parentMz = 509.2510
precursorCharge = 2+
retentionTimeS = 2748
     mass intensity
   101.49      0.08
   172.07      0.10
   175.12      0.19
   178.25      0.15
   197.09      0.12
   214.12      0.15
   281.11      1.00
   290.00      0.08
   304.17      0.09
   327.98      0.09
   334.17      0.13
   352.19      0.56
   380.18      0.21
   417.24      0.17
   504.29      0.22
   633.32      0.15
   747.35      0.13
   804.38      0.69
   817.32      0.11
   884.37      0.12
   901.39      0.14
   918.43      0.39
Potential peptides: {"VNGNESLER": 0.99}
Modified residues: none | Bonds covered: 8 of 8 | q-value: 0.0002 | Precursor neutral mass: 1016.487 Da
Explained peaks:
y1 +R: 175.12
y2 +E: 304.17
y3 +L: 417.24
y4 +S: 504.29
y5 +E: 633.32
y6 +N: 747.35
y7 +G: 804.38
y8 +N: 918.43
b2 +VN: 214.12
y8-NH3: 901.39
b2-NH3: 197.09
int NG: 172.07

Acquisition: Sample details: organism: Saccharomyces cerevisiae. Digestion of the proteins employed trypsin. Peptide fragmentation: HCD.